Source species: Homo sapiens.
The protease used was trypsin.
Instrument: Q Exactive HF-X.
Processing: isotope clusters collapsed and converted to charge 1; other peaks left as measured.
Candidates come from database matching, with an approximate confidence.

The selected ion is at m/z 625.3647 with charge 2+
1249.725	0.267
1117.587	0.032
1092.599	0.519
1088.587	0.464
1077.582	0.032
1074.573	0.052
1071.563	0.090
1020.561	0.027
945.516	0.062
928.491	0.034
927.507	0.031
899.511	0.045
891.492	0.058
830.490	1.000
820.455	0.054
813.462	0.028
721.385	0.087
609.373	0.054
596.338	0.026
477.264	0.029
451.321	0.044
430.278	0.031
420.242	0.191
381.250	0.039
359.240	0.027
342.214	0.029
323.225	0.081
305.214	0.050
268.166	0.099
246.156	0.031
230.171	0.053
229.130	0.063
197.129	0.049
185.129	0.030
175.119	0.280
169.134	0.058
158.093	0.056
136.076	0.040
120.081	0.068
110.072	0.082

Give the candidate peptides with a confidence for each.
[TMTpro]-N[Deamidated]GFPVALAR
Certainty: confident, 99%

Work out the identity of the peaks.
120.081 -> imm. F; 158.093 -> y1-NH3; 169.134 -> internal PV-CO; 175.119 -> y1; 185.129 -> internal AL; 197.129 -> internal PV; 229.130 -> y2-NH3; 246.156 -> y2; 268.166 -> internal PVA; 305.214 -> intact tag; 342.214 -> y3-NH3; 359.240 -> y3; 381.250 -> internal PVAL; 420.242 -> b1; 430.278 -> y4; 477.264 -> b2; 596.338 -> a3; 609.373 -> y6-NH3; 721.385 -> b4; 813.462 -> y8-NH3; 820.455 -> b5; 830.490 -> y8; 891.492 -> b6; 1249.725 -> p

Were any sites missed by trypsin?
No site was missed.

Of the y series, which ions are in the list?
y1, y2, y3, y4 and y8.

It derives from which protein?
Myeloperoxidase (MPO, P05164), residues 220 to 228.

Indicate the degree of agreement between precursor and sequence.
Calculation gives m/z 625.3648, hence an error of -0.2 ppm.